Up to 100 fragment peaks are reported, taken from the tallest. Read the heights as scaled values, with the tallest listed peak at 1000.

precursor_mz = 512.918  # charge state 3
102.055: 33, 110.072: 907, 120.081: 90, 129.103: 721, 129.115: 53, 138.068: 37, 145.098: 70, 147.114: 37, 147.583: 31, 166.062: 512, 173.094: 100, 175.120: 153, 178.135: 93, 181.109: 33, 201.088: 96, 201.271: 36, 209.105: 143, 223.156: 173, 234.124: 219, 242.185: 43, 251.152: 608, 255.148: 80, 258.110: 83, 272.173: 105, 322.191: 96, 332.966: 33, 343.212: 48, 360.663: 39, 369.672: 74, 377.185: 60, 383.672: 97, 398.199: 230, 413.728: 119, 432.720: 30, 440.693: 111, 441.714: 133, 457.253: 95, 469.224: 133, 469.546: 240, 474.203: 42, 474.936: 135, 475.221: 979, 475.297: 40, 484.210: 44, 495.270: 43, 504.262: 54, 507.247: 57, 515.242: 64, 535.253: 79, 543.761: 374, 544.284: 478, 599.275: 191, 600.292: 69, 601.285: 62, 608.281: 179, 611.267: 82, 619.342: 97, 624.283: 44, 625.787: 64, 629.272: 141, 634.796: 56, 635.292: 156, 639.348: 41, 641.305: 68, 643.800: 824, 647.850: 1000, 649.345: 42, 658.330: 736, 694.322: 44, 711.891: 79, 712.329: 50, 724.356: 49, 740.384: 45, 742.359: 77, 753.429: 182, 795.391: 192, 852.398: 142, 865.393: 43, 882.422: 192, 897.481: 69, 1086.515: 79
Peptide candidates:
1. IHAEGFSHNSNAPR, 99%
Modified residues: none | Elemental formula: C65H97N23O21 | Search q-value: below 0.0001 | Precursor neutral mass: 1535.732 Da | Residues whose order the peaks leave open: G5-F6
Peak labels:
| m/z | ion |
|---|---|
| 102.055 | imm(E) |
| 110.072 | imm(H) |
| 120.081 | imm(F) |
| 129.115 | imm(R) |
| 173.094 | int. AE-CO |
| 175.120 | y1 |
| 181.109 | int. HA-CO |
| 201.088 | int. AE |
| 209.105 | int. HA |
| 223.156 | a2 |
| 251.152 | b2 |
| 255.148 | y2-NH3 |
| 258.110 | int. AEG |
| 272.173 | y2 |
| 322.191 | b3 |
| 343.212 | y3 |
| 398.199 | y7^2 |
| 441.714 | y8^2 |
| 457.253 | y4 |
| 475.221 | y13^3 |
| 507.247 | precursor-NH3^3 |
| 535.253 | y10-NH3^2 |
| 543.761 | y10^2 |
| 544.284 | y5 |
| 599.275 | y11-H2O^2 |
| 608.281 | y11^2 |
| 624.283 | b12-H2O^2 |
| 634.796 | y12-H2O^2 |
| 635.292 | y12-NH3^2 |
| 641.305 | y6-NH3 |
| 643.800 | y12^2 |
| 658.330 | y6 |
| 712.329 | y13^2 |
| 742.359 | b7 |
| 795.391 | y7 |
| 865.393 | y8-NH3 |
| 882.422 | y8 |
| 1086.515 | y10 |

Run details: The sample: material: cells; genotype: wild type; treatment: electron donor: methanol; dose: 20 mM; medium: sulfate basal medium with cobalt and vitamin B12; time: mid-exponential phase. The peptides come from proteins digested with trypsin. The instrument was Orbitrap Exploris 480, and the fragmentation method was HCD.